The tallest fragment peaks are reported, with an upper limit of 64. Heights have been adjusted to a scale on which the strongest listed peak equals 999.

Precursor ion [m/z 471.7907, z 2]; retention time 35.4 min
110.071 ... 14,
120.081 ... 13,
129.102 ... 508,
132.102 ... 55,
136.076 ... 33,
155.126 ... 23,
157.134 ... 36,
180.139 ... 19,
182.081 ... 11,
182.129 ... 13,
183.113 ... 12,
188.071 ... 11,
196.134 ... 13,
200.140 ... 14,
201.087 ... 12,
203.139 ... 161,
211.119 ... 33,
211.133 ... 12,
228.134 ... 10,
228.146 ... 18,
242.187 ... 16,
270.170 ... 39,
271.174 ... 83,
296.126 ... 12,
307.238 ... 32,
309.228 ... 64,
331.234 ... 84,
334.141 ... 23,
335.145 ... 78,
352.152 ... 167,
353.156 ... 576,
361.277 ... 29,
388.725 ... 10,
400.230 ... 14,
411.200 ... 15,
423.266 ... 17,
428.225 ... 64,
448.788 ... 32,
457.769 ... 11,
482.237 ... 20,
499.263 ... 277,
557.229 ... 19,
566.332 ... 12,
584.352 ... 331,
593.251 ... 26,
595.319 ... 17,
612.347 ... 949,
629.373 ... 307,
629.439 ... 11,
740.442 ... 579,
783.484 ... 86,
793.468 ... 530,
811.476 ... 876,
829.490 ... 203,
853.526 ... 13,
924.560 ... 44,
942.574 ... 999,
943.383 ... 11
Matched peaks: y1+ (132.102), y2+ (203.139), y3+ (331.234), b2+ (228.146), b4+ (428.225), b5+ (499.263), b6+ (612.347), b7+ (740.442), b8+ (811.476), y8-H2O+ (853.526), b2-NH3+ (211.119), b4-NH3+ (411.200), b5-NH3+ (482.237), b6-NH3+ (595.319), b8-H2O+ (793.468), a4+ (400.230), a6+ (584.352), a8+ (783.484), parent+ (942.574), int(KA) (200.140), int(AE) (201.087), int(IK) (242.187)
Putative peptide: ARAEAIKAL [0.99]
Modifications: none
Error: +1.1 ppm
Intensity explained: 67%
Bonds covered: 6 of 8
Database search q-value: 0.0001

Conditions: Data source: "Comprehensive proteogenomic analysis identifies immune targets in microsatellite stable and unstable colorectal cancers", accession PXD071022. Sampled organism(s): Homo sapiens. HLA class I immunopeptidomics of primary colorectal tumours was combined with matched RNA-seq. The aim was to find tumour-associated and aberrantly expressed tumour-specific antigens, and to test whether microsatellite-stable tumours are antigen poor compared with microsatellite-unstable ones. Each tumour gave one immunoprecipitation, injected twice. Recorded for this sample: material: primary tumor tissue (colon); clinical group: colorectal adenocarcinoma; extract: HLA class I peptides (W6/32 immunoprecipitation). Which protease was used? None; the peptides were measured undigested. The experiment used Orbitrap Ascend as its mass spectrometer.